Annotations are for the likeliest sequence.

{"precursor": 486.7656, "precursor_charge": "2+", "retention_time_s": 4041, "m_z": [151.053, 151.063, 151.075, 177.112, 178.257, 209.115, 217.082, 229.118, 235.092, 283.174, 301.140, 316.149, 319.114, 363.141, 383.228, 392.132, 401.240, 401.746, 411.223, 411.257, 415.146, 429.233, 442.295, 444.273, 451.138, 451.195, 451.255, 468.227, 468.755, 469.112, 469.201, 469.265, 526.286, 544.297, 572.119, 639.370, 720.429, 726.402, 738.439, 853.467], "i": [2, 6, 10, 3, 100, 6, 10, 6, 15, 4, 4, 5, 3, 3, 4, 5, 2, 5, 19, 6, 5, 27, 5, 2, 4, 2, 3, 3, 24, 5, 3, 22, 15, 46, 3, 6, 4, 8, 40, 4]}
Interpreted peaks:
235.092,y2
544.297,y5
229.118,b2
316.149,b3
429.233,b4
526.286,b5
639.370,b6
738.439,b7
853.467,b8
217.082,y2-H2O
726.402,y7-H2O
411.223,b4-H2O
720.429,b7-H2O
401.240,a4
411.257,internal-SLPL
Ranked matches: {"LDSLPLVDT": 0.99}
Modified residues: none
Monoisotopic mass: 971.5175 Da
Mass error: -0.9 ppm
Observed mass: 971.517 Da
Order taken from the database: L1-D2

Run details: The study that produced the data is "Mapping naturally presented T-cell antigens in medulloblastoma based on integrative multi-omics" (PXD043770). In terms of species, the sample is from Homo sapiens. The sample: material: brain tumor tissue; clinical group: medulloblastoma; extract: HLA class I immunoprecipitation (W6/32). Undigested sample; no protease applied. The peptide ions were fragmented by CID; the mass spectrometer was Orbitrap Fusion Lumos.